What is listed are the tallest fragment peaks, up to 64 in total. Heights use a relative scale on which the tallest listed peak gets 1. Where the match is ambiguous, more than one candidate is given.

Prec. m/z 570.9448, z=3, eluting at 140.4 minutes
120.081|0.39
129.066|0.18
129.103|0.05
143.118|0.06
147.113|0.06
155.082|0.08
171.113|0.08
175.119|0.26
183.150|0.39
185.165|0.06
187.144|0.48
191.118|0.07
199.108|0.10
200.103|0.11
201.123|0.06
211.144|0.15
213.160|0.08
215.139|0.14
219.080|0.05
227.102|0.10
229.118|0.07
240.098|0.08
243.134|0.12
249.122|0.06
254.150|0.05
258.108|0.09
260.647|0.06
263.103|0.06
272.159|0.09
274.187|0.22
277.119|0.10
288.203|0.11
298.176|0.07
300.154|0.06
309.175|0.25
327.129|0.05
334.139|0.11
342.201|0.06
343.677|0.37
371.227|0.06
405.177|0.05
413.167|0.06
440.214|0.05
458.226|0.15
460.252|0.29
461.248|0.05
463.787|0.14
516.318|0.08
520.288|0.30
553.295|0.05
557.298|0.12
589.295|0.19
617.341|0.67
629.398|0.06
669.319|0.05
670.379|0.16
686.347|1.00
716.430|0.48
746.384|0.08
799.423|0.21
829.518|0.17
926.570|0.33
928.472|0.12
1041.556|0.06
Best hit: GAAFDVFEQEPPTFR - 90%
PTMs: none; Theoretical neutral mass: 1709.8049 Da; Error: +4.5 ppm; Share of listed intensity explained: 25%; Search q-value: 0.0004; Protein: D-3-phosphoglycerate dehydrogenase (phdh-1, O17626); Location: 256-270; Organism: Caenorhabditis elegans; Observed mass: 1709.813 Da; Stretches of unproven order: G1-A2, F4-Q9, P12-F14
Assignments: 120.08: F immonium | 129.07: b2 | 175.12: y1 | 200.10: b3 | 260.65: y4²⁺ | 309.18: y5²⁺ | 334.14: internal AFD | 405.18: internal FEQ | 520.29: y4 | 617.34: y5 | 746.38: y6
Probable co-eluting peptide: LGESAIVIELPEGEVR (3+, m/z 570.98): 171.11: b2 | 274.19: y2 | 300.15: b3 | 458.23: b5 | 460.25: y4 | 589.30: y5 | 670.38: b7 | 686.35: y6 | 928.47: y8 | 1041.56: y9

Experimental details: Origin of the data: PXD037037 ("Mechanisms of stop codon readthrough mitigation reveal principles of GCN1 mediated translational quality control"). Species in the dataset: Caenorhabditis elegans and Homo sapiens. The proteins were cleaved with trypsin. Acquisition details: instrument Q Exactive HF, fragmentation HCD.